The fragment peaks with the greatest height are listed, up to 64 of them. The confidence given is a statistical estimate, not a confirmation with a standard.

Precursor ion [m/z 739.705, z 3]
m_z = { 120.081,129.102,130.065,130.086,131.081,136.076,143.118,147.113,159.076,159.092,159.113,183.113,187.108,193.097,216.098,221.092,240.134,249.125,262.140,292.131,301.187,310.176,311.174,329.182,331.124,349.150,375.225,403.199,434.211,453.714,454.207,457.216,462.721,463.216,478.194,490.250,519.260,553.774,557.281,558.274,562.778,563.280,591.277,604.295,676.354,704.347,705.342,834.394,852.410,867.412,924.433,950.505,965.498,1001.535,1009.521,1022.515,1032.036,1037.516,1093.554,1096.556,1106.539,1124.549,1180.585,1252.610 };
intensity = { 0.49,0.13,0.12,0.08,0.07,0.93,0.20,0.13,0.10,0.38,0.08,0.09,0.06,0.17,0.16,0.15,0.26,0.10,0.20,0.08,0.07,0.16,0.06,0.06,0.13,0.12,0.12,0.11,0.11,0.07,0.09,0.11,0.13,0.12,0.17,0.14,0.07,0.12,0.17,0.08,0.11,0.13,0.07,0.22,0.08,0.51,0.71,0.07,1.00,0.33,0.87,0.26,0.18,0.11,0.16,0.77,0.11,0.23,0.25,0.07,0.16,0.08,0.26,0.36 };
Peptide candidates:
1. RANNTFYGLSAGIFTNDIDK, very strong
Mods: none; Theoretical neutral mass: 2216.0862 Da; Intensity explained: 80%; Protein: Aldehyde dehydrogenase 1A1 (ALDH1A1, P48644); Organism: Bos taurus; Order taken from the database: R1-T5
Peak assignments: 120.081 [F immonium]; 129.102 [y1-H2O]; 130.086 [y1-NH3]; 131.081 [internal SA-CO]; 136.076 [Y immonium]; 147.113 [y1]; 159.076 [internal SA]; 193.097 [internal YG-CO]; 216.098 [internal NT]; 221.092 [internal YG]; 249.125 [internal TF]; 262.140 [y2]; 329.182 [internal GLSA]; 331.124 [internal TND]; 375.225 [y3]; 434.211 [b7++]; 453.714 [b8-H2O++]; 454.207 [b8-NH3++]; 462.721 [b8++]; 478.194 [internal FTND]; 490.250 [y4]; 519.260 [b9++]; 553.774 [b10-H2O++]; 557.281 [b5]; 562.778 [b10++]; 563.280 [b10++ isotope]; 604.295 [y5]; 676.354 [a6]; 704.347 [b6]; 705.342 [y6]; 834.394 [y7-H2O]; 852.410 [y7]; 867.412 [b7]; 924.433 [b8]; 965.498 [y8]; 1009.521 [a9]; 1022.515 [y9]; 1037.516 [b9]; 1093.554 [y10]; 1096.556 [a10]; 1106.539 [b10-H2O]; 1124.549 [b10]; 1180.585 [y11]; 1252.610 [b12]

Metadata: Taxonomy: Bos taurus. The sample: material: lens cortex (laser capture microdissected). The digestion used trypsin. Mass spectrometer Q Exactive Plus, fragmentation HCD.